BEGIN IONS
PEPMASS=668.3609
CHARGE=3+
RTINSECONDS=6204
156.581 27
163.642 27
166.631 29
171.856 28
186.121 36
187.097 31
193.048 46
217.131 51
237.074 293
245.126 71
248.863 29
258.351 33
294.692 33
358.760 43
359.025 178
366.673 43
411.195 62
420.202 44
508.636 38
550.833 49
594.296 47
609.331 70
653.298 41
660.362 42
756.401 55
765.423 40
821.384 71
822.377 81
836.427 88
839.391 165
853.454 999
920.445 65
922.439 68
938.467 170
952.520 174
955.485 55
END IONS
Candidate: QHAGSLSSAVLVPFFLSSR (confidence 0.90)
Molecular formula: C91H143N25O26; Calculated mass: 2002.0636 Da; Precursor mass error: -1.4 ppm; Backbone bonds with an ion: 7 of 18; Protein: EH domain-containing and endocytosis protein 1 (EDE1, P34216); Taxon: Saccharomyces cerevisiae; Order taken from the database: Q1-L6, S7-A9, F15-R19
Ion assignments:
y2-17	245.126
b9-18(2+)	411.195
b9(2+)	420.202
b6	594.296
y5	609.331
y6	756.401
b9-18	821.384
b9-17	822.377
y7-17	836.427
b9	839.391
y7	853.454
b10-18	920.445
b10	938.467
y8	952.520

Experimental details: The material is from Saccharomyces cerevisiae. Recorded for this sample: strain: S288c (ATCC 204508); material: tryptic digest of whole cells with spiked-in protein digests; spike-in mixture: sample 1. Enzymatic digestion was performed using trypsin. Instrument: Q Exactive (fragmentation by HCD).